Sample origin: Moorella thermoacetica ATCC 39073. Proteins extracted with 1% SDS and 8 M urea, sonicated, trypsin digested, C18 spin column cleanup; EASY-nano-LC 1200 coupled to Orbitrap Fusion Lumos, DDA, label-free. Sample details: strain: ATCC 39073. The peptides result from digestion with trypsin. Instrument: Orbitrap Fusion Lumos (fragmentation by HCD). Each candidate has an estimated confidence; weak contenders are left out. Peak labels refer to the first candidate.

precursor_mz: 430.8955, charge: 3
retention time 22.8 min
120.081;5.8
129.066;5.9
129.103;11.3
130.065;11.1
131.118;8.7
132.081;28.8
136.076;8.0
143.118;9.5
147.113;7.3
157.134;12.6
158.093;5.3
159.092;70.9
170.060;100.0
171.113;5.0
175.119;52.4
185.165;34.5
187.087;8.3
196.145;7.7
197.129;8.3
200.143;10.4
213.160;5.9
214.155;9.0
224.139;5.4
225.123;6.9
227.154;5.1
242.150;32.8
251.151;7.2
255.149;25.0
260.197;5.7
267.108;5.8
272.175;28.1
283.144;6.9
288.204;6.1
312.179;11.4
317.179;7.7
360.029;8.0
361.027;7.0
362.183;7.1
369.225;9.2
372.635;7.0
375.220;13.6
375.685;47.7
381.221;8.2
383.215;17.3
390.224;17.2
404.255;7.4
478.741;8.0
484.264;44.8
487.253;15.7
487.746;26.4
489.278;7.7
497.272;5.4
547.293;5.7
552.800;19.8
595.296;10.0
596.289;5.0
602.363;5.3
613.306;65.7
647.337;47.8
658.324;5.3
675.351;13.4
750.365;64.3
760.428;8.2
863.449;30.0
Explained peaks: y1 +R = 175.119; y2 +H = 312.179; y3 +A = 383.215; y4 +T = 484.264; y5 +E = 613.306; y6 +H = 750.365; y6²⁺ = 375.685; y7 +I = 863.449; y9²⁺ +LQ = 552.800; y1-NH3 = 158.093; y5-H2O = 595.296; y8-H2O²⁺ = 487.253; y8-NH3²⁺ = 487.746; a2 = 272.175; int. LQ-CO = 214.155; int. LQ = 242.150; int. IH = 251.151; int. HE = 267.108; W immonium = 159.092
Top hit: WLQIHETAHR [almost certain]
Molecular formula: C58H87N19O15 | Calculated mass: 1289.6629 Da | Mass error: +1.4 ppm | Intensity explained: 50% | Bonds covered: 8 of 9 | Measured neutral mass: 1289.665 Da | Order not fixed by the main ion series: L2-Q3